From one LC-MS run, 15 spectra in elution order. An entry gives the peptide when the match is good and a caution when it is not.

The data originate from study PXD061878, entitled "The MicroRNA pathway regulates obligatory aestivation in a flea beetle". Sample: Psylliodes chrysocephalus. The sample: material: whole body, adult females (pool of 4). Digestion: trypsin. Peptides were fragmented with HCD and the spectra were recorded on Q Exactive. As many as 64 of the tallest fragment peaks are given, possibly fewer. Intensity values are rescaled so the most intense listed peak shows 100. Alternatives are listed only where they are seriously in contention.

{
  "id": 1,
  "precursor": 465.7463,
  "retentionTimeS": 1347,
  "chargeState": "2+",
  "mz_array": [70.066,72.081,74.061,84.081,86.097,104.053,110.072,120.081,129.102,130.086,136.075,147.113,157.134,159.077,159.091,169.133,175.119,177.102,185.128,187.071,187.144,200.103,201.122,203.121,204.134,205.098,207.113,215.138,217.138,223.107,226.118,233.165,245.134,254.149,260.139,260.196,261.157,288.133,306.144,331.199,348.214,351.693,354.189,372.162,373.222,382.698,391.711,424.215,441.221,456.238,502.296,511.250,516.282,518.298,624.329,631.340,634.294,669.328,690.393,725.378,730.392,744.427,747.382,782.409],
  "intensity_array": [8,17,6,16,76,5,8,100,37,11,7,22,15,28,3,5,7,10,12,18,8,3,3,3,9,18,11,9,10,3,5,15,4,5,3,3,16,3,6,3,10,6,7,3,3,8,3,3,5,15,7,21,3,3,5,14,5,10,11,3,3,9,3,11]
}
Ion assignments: 74.061: imm. T | 84.081: imm. K-NH3 | 86.097: imm. L/I | 120.081: imm. F | 129.102: y1-H2O | 130.086: y1-NH3 | 136.075: imm. Y | 147.113: y1 | 159.077: int. GT | 177.102: a2 | 187.144: int. TI-CO | 201.122: int. IS | 205.098: b2 | 215.138: int. TI | 261.157: y2 | 288.133: b3-H2O | 306.144: b3 | 354.189: y6-H2O++ | 382.698: y7-H2O++ | 391.711: y7++ | 424.215: y3 | 456.238: parent-H2O++ | 511.250: y4 | 624.329: y5 | 669.328: b6 | 725.378: y6 | 782.409: y7
Suggested sequence: FGTISYNK via the M+1 peak (fairly confident, 90%)
Monoisotopic mass: 928.4654 Da

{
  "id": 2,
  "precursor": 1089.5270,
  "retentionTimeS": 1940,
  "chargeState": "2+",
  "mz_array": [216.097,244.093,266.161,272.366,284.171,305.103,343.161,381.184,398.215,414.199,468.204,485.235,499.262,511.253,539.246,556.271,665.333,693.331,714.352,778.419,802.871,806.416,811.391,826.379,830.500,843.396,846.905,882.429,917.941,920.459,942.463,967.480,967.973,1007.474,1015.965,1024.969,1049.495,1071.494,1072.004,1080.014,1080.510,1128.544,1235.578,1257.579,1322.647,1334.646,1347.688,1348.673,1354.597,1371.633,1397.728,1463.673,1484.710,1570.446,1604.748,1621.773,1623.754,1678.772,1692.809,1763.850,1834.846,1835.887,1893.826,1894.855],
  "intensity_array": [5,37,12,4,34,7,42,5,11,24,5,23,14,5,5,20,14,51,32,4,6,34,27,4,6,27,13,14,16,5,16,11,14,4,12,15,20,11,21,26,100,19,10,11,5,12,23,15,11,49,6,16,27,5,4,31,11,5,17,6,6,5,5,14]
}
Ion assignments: 216.097: a2 | 244.093: b2 | 266.161: y2-H2O | 284.171: y2 | 343.161: b3 | 381.184: y3-NH3 | 398.215: y3 | 414.199: b4 | 468.204: b5-NH3 | 485.235: b5 | 499.262: y4 | 539.246: b6-NH3 | 556.271: b6 | 665.333: a7 | 693.331: b7 | 714.352: y6 | 778.419: a8 | 802.871: y13-NH3++ | 806.416: b8 | 811.391: y13++ | 843.396: y7 | 846.905: y14++ | 882.429: y15++ | 917.941: y16++ | 920.459: b9 | 942.463: y8 | 967.480: y17++ | 967.973: y17++ iso1 | 1015.965: b18++ | 1049.495: b10 | 1080.014: parent-H2O++ | 1080.510: parent-NH3++ | 1128.544: y9 | 1235.578: b11 | 1257.579: y10 | 1334.646: b12 | 1354.597: y11-NH3 | 1371.633: y11 | 1484.710: y12 | 1604.748: y13-NH3 | 1621.773: y13 | 1678.772: b15 | 1692.809: y14 | 1763.850: y15
Suggested sequence: NEVAAAHINEWVESQTNHK via the M+1 peak (confident, 99%)
Monoisotopic mass: 2176.0297 Da

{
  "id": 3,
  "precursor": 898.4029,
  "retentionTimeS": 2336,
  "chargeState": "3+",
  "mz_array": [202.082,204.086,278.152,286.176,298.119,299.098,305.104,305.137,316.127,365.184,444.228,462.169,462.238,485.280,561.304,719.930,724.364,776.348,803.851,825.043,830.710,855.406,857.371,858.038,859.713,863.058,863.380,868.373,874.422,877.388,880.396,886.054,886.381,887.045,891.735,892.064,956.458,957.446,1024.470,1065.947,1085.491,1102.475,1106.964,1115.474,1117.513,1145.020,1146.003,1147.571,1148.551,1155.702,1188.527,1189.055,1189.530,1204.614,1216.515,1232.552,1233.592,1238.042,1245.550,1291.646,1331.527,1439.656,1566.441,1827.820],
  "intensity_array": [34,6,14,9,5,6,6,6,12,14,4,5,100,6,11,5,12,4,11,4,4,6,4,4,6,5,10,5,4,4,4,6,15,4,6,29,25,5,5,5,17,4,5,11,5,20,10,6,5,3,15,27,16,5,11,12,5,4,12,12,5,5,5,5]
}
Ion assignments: 202.082: b2 | 278.152: y2 | 298.119: b3-H2O | 299.098: b3-NH3 | 316.127: b3 | 365.184: y3 | 444.228: y4-H2O | 462.238: y4 | 561.304: y5 | 724.364: y6 | 803.851: b14++ | 830.710: y21+++ | 855.406: y7 | 859.713: y22+++ | 868.373: b15++ | 891.735: parent-H2O+++ | 892.064: parent-NH3+++ | 956.458: y8 | 1065.947: b18++ | 1085.491: y9 | 1106.964: b19-NH3++ | 1115.474: b19++ | 1145.020: y19++ | 1188.527: y20++ | 1216.515: b11 | 1232.552: y10 | 1245.550: y21++ | 1331.527: b12
Suggested sequence: NSNSGGQNWRDDKFETMYVPSMK via the M+2 peak (confident, 99%)
Monoisotopic mass: 2690.1853 Da

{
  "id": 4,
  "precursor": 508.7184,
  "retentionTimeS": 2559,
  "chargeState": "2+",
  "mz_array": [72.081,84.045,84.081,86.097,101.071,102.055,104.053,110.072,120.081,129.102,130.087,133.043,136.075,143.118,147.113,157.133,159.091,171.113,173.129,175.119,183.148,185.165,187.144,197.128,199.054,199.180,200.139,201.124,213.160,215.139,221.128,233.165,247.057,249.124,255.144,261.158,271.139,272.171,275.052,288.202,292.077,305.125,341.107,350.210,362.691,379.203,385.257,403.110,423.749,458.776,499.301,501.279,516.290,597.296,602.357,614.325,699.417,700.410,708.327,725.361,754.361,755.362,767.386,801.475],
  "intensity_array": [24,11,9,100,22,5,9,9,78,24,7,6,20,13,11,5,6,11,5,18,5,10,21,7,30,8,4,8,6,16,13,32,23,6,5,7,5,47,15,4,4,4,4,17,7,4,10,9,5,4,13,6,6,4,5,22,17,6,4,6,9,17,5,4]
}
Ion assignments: 84.045: imm. Q-NH3 | 86.097: imm. L/I | 101.071: imm. Q | 104.053: imm. M | 175.119: y1 | 247.057: a2 | 255.144: y2-NH3 | 272.171: y2 | 275.052: b2 | 362.691: y6-H2O++ | 385.257: y3 | 403.110: b3 | 499.301: y4 | 597.296: y5-NH3 | 614.325: y5 | 725.361: y6-NH3
Suggested sequence: C[Pyro-carbamidomethyl]MQDNLPR (leaning, 75%)

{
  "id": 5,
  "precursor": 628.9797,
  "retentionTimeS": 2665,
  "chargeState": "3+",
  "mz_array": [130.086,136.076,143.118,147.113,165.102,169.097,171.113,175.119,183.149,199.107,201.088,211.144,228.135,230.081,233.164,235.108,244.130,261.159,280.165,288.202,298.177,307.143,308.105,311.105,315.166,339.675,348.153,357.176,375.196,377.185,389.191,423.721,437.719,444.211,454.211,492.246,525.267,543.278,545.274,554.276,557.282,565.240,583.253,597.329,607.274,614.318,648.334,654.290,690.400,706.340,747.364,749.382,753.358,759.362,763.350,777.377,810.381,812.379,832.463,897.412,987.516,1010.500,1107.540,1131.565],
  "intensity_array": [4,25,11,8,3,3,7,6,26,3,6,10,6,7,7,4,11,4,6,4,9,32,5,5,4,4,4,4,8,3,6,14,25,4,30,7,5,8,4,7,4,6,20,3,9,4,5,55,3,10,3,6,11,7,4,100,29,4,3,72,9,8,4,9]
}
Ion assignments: 130.086: y1-NH3 | 136.076: imm. Y | 143.118: a2 | 147.113: y1 | 169.097: int. AP | 171.113: b2 | 183.149: int. PI-CO | 199.107: b4-NH3++ | 201.088: int. AE | 211.144: int. PI | 228.135: int. GVA | 235.108: int. YA | 244.130: int. DK | 280.165: int. PIS-H2O | 298.177: int. PIS | 307.143: y2 | 308.105: int. FC[Carbamidomethyl] | 315.166: int. SGVA | 348.153: int. AEF | 357.176: int. GVAE | 377.185: y6++ | 389.191: b7++ | 437.719: b8++ | 454.211: y3 | 492.246: int. KEYA | 525.267: b5-H2O | 543.278: b5 | 545.274: y10-H2O++ | 554.276: y10++ | 557.282: b11-H2O++ | 565.240: y4-H2O | 583.253: y4 | 654.290: y5 | 706.340: b6 | 749.382: a7 | 753.358: y6 | 759.362: b7-H2O | 777.377: b7 | 810.381: y7 | 897.412: y8 | 987.516: b9 | 1010.500: y9 | 1107.540: y10 | 1131.565: b11
Suggested sequence: GLDKEYAPISGVAEFC[Carbamidomethyl]K via the M+1 peak (confident, 99%)
Monoisotopic mass: 1882.9135 Da

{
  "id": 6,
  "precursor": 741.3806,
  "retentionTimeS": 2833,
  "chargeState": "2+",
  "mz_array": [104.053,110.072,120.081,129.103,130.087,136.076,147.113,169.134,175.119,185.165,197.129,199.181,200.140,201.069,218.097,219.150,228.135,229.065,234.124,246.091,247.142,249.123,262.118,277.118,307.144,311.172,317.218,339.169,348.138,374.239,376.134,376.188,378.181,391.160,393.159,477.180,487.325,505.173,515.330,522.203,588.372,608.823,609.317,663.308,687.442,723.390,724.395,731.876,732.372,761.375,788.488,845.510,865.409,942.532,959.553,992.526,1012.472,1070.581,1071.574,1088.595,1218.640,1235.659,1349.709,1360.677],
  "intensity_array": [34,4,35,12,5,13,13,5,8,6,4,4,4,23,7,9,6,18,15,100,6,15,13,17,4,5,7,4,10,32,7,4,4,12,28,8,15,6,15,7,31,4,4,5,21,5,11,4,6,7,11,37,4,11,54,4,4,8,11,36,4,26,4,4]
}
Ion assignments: 104.053: imm. M | 120.081: imm. F | 129.103: y1-H2O | 130.087: y1-NH3 | 147.113: y1 | 218.097: a2 | 228.135: int. LGG | 229.065: b2-NH3 | 234.124: int. NF-CO | 246.091: b2 | 249.123: int. FE-CO | 262.118: int. NF | 277.118: int. FE | 317.218: y3 | 374.239: y4 | 376.134: b3-NH3 | 391.160: int. NFE | 393.159: b3 | 487.325: y5 | 505.173: b4-NH3 | 522.203: b4 | 588.372: y6 | 687.442: y7 | 731.876: parent-H2O++ | 732.372: parent-H2O++ iso1 | 788.488: y8 | 845.510: y9 | 942.532: y10-NH3 | 959.553: y10 | 1070.581: y11-H2O | 1071.574: y11-NH3 | 1088.595: y11 | 1218.640: y12-NH3 | 1235.659: y12 | 1349.709: y13
Suggested sequence: MNFENGTVTLGGIK via the M+1 peak (confident, 99%)
Monoisotopic mass: 1479.7392 Da

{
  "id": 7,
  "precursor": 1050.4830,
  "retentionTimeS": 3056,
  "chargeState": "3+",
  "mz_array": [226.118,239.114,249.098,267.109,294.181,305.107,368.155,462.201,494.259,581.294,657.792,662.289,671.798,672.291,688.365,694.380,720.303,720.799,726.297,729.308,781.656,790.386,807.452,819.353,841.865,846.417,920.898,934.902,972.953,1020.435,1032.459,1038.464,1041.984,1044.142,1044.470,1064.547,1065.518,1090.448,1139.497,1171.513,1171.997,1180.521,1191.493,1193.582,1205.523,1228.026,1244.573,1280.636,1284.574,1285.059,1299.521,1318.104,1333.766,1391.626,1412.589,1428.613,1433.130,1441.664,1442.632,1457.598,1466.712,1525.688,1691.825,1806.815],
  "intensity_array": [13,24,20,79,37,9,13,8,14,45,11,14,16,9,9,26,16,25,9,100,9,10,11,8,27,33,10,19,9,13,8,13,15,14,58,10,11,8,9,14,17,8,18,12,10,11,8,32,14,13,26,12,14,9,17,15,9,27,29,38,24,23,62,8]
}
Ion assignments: 226.118: int. PQ | 239.114: a2 | 249.098: b2-H2O | 267.109: b2 | 294.181: y2 | 368.155: b3 | 494.259: y4 | 581.294: y5 | 662.289: b5 | 671.798: b11++ | 694.380: y6 | 720.303: b12-H2O++ | 720.799: b12-NH3++ | 729.308: b12++ | 790.386: b6 | 807.452: y7 | 841.865: b14++ | 846.417: y14++ | 934.902: b15++ | 1020.435: b8 | 1044.142: parent-H2O+++ | 1044.470: parent-NH3+++ | 1064.547: y9 | 1205.523: b10 | 1228.026: b20++ | 1280.636: y11 | 1284.574: b21++ | 1441.664: y24++ | 1457.598: b12 | 1466.712: y12 | 1691.825: y14
Suggested sequence: HETFFKDDANHDPQWSEEQIISAEFK via the M+1 peak (confident, 99%)
Monoisotopic mass: 3147.4210 Da

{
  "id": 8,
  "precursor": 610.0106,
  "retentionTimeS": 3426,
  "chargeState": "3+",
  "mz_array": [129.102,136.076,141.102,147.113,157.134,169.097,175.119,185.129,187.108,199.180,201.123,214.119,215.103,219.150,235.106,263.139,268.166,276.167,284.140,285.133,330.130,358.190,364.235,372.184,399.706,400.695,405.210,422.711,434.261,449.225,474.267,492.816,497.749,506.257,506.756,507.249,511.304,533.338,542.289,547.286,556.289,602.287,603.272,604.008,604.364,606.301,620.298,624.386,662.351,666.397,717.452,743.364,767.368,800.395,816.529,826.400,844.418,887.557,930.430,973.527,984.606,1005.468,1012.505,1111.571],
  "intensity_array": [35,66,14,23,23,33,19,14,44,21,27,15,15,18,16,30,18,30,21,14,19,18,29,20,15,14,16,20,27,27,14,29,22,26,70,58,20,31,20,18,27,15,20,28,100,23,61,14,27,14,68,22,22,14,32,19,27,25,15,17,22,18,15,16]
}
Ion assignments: 129.102: y1-H2O | 141.102: int. PA-CO | 147.113: y1 | 157.134: int. IA-CO | 169.097: int. PA | 185.129: int. IA | 187.108: int. VS | 201.123: int. SL | 268.166: int. PAV | 364.235: int. IIH | 372.184: b6++ | 422.711: b7++ | 434.261: y4 | 492.816: y10++ | 497.749: b9-H2O++ | 506.756: b9++ | 533.338: y5 | 547.286: b10-H2O++ | 556.289: b10++ | 604.008: parent-H2O+++ | 604.364: y6 | 606.301: b5 | 717.452: y7 | 743.364: b6 | 816.529: y8 | 826.400: b7-H2O | 844.418: b7 | 887.557: y9 | 984.606: y10 | 1012.505: b9 | 1111.571: b10
Suggested sequence: C[Pyro-carbamidomethyl]IIHVHTPAVIAVSSLK (leaning, 70%)

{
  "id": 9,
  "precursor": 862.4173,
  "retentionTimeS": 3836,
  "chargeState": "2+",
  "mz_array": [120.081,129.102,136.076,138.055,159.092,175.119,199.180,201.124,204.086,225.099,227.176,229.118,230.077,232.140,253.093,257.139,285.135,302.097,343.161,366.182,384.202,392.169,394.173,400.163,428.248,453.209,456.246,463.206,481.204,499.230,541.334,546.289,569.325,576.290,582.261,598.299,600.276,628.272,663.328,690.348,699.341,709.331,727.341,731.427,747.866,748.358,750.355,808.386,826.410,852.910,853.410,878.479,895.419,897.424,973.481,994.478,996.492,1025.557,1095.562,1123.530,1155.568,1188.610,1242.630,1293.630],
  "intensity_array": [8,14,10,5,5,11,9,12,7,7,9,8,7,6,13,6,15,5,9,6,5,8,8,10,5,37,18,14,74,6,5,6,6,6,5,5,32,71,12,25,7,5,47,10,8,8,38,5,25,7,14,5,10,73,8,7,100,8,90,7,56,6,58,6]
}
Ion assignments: 120.081: imm. F | 175.119: y1 | 201.124: a2 | 225.099: int. DH-CO | 229.118: b2 | 232.140: y2 | 253.093: int. DH | 257.139: int. HF-CO | 285.135: int. HF | 384.202: int. HFV | 392.169: y3 | 400.163: int. DHF | 453.209: a4 | 463.206: y4 | 481.204: b4 | 499.230: int. DHFV | 576.290: y5 | 600.276: a5 | 628.272: b5 | 663.328: y6 | 690.348: y12++ | 699.341: a6 | 709.331: b6-H2O | 727.341: b6 | 747.866: y13++ | 750.355: y7 | 826.410: b7 | 852.910: parent-H2O++ | 853.410: parent-NH3++ | 897.424: y8 | 973.481: b8 | 996.492: y9 | 1095.562: y10 | 1242.630: y11
Suggested sequence: DLDHFVVFSSIAC[Carbamidomethyl]GR via the M+1 peak (confident, 99%)
Monoisotopic mass: 1721.8195 Da

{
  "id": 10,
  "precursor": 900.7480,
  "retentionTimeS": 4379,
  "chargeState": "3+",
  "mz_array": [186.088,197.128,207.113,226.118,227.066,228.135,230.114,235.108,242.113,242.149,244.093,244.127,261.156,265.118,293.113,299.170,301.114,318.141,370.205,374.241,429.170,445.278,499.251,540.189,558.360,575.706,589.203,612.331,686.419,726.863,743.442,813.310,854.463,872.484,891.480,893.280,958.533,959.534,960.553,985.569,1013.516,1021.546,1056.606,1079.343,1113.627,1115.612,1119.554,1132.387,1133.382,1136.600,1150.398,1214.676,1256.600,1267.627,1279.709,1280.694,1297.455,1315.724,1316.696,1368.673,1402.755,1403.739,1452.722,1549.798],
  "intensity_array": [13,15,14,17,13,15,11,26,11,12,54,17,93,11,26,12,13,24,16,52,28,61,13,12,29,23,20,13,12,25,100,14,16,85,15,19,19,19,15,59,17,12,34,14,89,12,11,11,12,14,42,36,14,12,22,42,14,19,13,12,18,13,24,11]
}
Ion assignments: 186.088: int. QG | 207.113: int. FS-CO | 227.066: b2-NH3 | 228.135: int. IN | 230.114: int. TGA | 235.108: int. FS | 242.149: int. QL | 244.093: b2 | 244.127: y2-NH3 | 261.156: y2 | 299.170: int. GQL | 301.114: b3 | 370.205: int. GQLA | 374.241: y3 | 429.170: b4 | 445.278: y4 | 558.360: y5 | 589.203: b5 | 686.419: y6 | 743.442: y7 | 872.484: y8 | 893.280: b8 | 985.569: y9 | 1056.606: y10 | 1113.627: y11 | 1132.387: b10-H2O | 1133.382: b10-NH3 | 1150.398: b10 | 1214.676: y12 | 1315.724: y13 | 1402.755: y14
Suggested sequence: DQGQC[Carbamidomethyl]GSC[Carbamidomethyl]WAFSTTGALEGQLAINK via the M+1 peak (confident, 99%)
Monoisotopic mass: 2698.2116 Da

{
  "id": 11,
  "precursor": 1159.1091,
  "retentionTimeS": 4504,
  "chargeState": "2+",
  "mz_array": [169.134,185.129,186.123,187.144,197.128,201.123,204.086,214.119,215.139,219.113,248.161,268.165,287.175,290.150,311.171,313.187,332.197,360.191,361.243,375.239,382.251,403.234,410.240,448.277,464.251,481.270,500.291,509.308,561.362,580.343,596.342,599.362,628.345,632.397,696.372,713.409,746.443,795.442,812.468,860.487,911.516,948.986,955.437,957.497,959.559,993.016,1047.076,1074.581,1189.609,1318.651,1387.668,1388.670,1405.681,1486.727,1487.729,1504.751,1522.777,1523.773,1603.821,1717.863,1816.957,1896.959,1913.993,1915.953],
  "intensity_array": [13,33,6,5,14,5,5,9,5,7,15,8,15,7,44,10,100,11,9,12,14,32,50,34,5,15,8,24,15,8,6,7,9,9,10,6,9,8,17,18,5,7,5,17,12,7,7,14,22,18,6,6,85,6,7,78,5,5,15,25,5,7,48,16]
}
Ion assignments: 169.134: int. PV-CO | 185.129: b2 | 186.123: int. VN-CO | 187.144: int. LT-CO | 197.128: int. PV | 201.123: int. LS | 214.119: int. VN | 215.139: int. LT | 219.113: int. FA | 248.161: y2 | 268.165: int. APV | 311.171: int. PVN | 313.187: int. VNV | 332.197: b3 | 361.243: y3 | 375.239: a4 | 403.234: b4 | 410.240: int. PVNV | 448.277: y4 | 500.291: b5 | 509.308: int. PVNVV | 561.362: y5 | 596.342: int. PVNVVS | 599.362: b6 | 632.397: y6 | 696.372: b7-NH3 | 746.443: y7 | 795.442: b8-NH3 | 812.468: b8 | 860.487: y8 | 948.986: y18-NH3++ | 957.497: y18++ | 959.559: y9 | 993.016: y19++ | 1074.581: y10 | 1189.609: y11 | 1318.651: y12 | 1387.668: y13-H2O | 1388.670: y13-NH3 | 1405.681: y13 | 1486.727: y14-H2O | 1487.729: y14-NH3 | 1504.751: y14 | 1603.821: y15 | 1717.863: y16 | 1896.959: y18-NH3 | 1913.993: y18
Suggested sequence: AIFAPVNVVSEDDVNNALSLTK via the M+1 peak (confident, 99%)
Monoisotopic mass: 2315.2009 Da

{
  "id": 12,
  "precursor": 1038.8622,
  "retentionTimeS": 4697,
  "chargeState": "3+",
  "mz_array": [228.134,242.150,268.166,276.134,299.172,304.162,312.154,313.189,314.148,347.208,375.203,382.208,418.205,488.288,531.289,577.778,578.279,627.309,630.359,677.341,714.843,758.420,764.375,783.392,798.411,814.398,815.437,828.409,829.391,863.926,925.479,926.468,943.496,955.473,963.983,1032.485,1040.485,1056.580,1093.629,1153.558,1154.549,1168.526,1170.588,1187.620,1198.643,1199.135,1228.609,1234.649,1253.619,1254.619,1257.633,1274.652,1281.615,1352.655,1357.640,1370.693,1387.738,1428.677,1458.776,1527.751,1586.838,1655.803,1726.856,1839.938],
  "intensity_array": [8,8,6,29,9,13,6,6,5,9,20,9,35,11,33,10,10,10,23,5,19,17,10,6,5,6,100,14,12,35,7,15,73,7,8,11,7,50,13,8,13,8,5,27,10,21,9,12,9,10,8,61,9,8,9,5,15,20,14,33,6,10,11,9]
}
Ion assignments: 228.134: int. VQ | 242.150: int. LQ | 276.134: b3 | 299.172: int. AVQ | 304.162: y2 | 313.189: int. QAI | 314.148: int. QGQ | 347.208: a4 | 375.203: b4 | 418.205: y3 | 488.288: b5 | 531.289: y4 | 630.359: y5 | 714.843: b13++ | 758.420: y6 | 764.375: b14++ | 798.411: y7-NH3 | 815.437: y7 | 828.409: b15++ | 863.926: b16++ | 925.479: y8-H2O | 926.468: y8-NH3 | 943.496: y8 | 955.473: b18-NH3++ | 963.983: b18++ | 1032.485: b9 | 1056.580: y9 | 1170.588: y10-NH3 | 1187.620: y10 | 1228.609: b11 | 1257.633: y11-NH3 | 1274.652: y11 | 1357.640: b12 | 1387.738: y12 | 1428.677: b13 | 1458.776: y13 | 1527.751: b14 | 1586.838: y14 | 1655.803: b15 | 1726.856: b16 | 1839.938: b17
Suggested sequence: GFAVIEYDHPVEAVQAISMLQGQVLNER via the M+1 peak (confident, 99%)
Monoisotopic mass: 3112.5652 Da

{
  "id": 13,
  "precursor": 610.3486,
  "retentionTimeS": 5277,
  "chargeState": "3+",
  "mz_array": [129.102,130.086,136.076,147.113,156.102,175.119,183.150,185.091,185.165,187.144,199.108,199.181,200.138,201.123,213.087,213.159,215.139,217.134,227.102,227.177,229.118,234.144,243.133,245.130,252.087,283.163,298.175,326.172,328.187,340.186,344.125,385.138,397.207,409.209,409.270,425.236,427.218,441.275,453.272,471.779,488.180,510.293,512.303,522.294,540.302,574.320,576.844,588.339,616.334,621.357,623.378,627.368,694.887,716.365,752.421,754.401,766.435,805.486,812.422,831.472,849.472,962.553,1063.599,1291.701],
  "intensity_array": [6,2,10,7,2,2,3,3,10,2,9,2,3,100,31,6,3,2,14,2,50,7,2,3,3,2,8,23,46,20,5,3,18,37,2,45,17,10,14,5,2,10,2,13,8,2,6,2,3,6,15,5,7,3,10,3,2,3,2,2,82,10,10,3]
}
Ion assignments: nothing assigned
Suggested sequence: no reliable match

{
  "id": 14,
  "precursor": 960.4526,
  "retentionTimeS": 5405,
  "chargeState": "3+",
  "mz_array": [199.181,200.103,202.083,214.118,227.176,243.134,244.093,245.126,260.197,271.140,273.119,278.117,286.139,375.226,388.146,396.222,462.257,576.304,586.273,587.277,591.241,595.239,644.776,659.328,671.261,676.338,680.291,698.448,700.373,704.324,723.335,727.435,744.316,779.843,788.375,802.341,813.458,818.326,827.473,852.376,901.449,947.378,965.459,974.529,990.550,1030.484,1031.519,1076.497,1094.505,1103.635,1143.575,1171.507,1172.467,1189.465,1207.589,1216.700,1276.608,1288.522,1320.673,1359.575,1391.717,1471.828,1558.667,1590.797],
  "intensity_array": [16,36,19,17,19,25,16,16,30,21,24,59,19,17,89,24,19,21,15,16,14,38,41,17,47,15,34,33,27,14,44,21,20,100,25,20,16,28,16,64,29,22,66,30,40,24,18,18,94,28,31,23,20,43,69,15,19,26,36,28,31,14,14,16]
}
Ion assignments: 199.181: int. LL-CO | 200.103: int. AQ | 202.083: b3 | 227.176: int. LL | 243.134: int. LE | 244.093: int. EN | 245.126: a4 | 260.197: y2 | 271.140: int. AQA | 273.119: b4 | 375.226: y3 | 388.146: b5 | 462.257: y4 | 576.304: y5 | 671.261: b8 | 723.335: y6 | 788.375: y7-CH4SO | 818.326: b9 | 852.376: y7 | 947.378: b10 | 965.459: y8 | 1076.497: y9-H2O | 1094.505: y9 | 1172.467: b12-NH3 | 1189.465: b12 | 1207.589: y10 | 1288.522: b13 | 1320.673: y11 | 1359.575: b14 | 1391.717: y12 | 1558.667: b16 | 1590.797: y14
Suggested sequence: SGGADPDAFENQVAQALLELEM[Oxidation]NSDLK via the M+1 peak (confident, 99%)
Monoisotopic mass: 2877.3338 Da

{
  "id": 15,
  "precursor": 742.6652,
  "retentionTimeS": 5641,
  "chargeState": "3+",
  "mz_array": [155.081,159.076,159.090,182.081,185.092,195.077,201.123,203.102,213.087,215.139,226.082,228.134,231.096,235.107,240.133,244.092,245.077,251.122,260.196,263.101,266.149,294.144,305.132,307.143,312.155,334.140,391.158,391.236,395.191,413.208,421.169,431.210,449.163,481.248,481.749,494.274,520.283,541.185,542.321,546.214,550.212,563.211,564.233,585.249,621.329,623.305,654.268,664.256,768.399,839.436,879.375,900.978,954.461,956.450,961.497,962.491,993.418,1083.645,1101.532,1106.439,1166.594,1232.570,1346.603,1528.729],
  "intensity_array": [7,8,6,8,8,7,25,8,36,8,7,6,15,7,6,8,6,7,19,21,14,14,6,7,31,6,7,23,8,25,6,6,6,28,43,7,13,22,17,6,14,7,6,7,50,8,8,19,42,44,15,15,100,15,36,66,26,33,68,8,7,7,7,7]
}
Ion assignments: 201.123: int. TV | 203.102: a2 | 213.087: b2-H2O | 226.082: int. EN-H2O | 231.096: b2 | 235.107: int. FD-CO | 244.092: int. EN | 260.196: y2 | 263.101: int. FD | 312.155: b3-H2O | 334.140: int. GFE | 391.236: y3 | 413.208: b4-H2O | 431.210: b4 | 520.283: y4 | 585.249: b6-H2O | 621.329: y5 | 768.399: y6 | 839.436: y7 | 879.375: b8 | 954.461: y8 | 993.418: b9 | 1101.532: y9 | 1106.439: b10-H2O | 1232.570: y10 | 1346.603: y11
Suggested sequence: ETVTN[Deamidated]GFENMFDAFTEMLK via the M+1 peak (fairly confident, 90%)
Monoisotopic mass: 2223.9704 Da